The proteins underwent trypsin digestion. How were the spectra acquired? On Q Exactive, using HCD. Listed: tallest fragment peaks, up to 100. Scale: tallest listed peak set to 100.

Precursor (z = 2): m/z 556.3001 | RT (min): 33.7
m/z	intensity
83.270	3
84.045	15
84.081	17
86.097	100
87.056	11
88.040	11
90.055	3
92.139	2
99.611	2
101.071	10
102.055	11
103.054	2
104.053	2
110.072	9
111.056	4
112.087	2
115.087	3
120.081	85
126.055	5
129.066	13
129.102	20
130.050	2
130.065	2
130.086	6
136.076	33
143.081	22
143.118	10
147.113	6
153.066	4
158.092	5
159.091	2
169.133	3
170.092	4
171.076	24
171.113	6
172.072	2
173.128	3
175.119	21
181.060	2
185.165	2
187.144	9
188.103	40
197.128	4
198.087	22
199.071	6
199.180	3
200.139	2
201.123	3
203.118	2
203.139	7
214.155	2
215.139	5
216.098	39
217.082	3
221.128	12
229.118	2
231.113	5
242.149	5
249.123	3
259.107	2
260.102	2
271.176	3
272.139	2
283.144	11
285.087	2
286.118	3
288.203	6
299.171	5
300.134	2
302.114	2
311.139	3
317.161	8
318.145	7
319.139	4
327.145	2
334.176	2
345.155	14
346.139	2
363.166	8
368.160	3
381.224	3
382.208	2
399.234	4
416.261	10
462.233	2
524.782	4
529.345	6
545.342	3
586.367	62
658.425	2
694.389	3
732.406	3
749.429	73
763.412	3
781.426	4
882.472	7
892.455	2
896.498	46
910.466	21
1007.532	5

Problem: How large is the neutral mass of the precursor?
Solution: By the relation M = (m/z − 1.00728) × 2, M is 1110.586 Da.

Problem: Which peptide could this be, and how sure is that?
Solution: NTFYGIQLR
ID confidence: 0.99

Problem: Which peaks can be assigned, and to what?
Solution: 175.119 [y1]; 288.203 [y2]; 416.261 [y3]; 529.345 [y4]; 586.367 [y5]; 749.429 [y6]; 896.498 [y7]; 216.098 [b2]; 363.166 [b3]; 158.092 [y1-NH3]; 271.176 [y2-NH3]; 399.234 [y3-NH3]; 732.406 [y6-NH3]; 198.087 [b2-H2O]; 199.071 [b2-NH3]; 345.155 [b3-H2O]; 346.139 [b3-NH3]; 87.056 [a1]; 188.103 [a2]; 143.118 [GI-CO internal]; 171.113 [GI internal]; 214.155 [IQ-CO internal]; 221.128 [TF-CO internal]; 231.113 [TF-H2O internal]; 242.149 [IQ internal]; 249.123 [TF internal]; 283.144 [FY-CO internal]; 299.171 [GIQ internal]; 311.139 [FY internal]; 334.176 [YGI internal]; 368.160 [FYG internal]; 462.233 [YGIQ internal]; 84.045 [Q-NH3 immonium]; 86.097 [L/I immonium]; 101.071 [Q immonium]; 112.087 [R-NH3 immonium]; 120.081 [F immonium]; 136.076 [Y immonium]